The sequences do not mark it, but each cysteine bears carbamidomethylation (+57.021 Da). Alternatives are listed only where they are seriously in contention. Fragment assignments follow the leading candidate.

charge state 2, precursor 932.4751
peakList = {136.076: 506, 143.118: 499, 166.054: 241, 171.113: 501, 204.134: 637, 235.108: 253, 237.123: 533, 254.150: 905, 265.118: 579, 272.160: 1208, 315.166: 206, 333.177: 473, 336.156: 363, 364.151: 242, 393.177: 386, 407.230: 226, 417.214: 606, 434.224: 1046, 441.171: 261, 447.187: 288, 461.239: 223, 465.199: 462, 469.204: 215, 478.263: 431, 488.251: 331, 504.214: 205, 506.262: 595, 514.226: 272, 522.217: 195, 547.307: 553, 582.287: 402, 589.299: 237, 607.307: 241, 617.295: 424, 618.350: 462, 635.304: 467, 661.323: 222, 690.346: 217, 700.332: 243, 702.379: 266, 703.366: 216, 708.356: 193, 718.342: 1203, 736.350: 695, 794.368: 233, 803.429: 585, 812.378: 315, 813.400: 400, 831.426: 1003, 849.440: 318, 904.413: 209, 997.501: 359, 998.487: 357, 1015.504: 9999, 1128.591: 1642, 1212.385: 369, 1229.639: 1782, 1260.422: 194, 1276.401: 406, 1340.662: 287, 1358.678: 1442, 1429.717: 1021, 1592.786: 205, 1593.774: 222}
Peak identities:
y2 +GK: 204.134
y3 +E: 333.177
y4 +T: 434.224
y5 +L: 547.307
y6 +A: 618.350
y8 +NA: 803.429
y10 +PD: 1015.504
y11 +L: 1128.591
y12 +T: 1229.639
y13 +E: 1358.678
y14 +A: 1429.717
y15 +Y: 1592.786
b2 +GI: 171.113
b3 +T: 272.160
b5 +YA: 506.262
b6 +E: 635.304
b7 +T: 736.350
b8 +L: 849.440
y3-H2O: 315.166
y10-H2O: 997.501
y10-NH3: 998.487
y13-H2O: 1340.662
b3-H2O: 254.150
b4-H2O: 417.214
b5-H2O: 488.251
b6-H2O: 617.295
b7-H2O: 718.342
b8-H2O: 831.426
a2: 143.118
a5: 478.263
a6: 607.307
a7: 708.356
int YA: 235.108
int TY-CO: 237.123
int TY: 265.118
int TYA: 336.156
int YAE: 364.151
int TYAE: 465.199
int PDNAA: 469.204
int PDNAAL: 582.287
immonium Y: 136.076
Likeliest peptide: GITYAETLPDNAALTEGK
How sure: 99%
Modified residues: none
Formula: C81H130N20O30
Mass error: +5.1 ppm
Explained intensity: 85%
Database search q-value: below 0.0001

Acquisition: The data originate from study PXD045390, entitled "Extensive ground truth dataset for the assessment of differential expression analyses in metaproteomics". Protein cleavage by trypsin. Fragmentation: HCD; instrument: Orbitrap Exploris 480.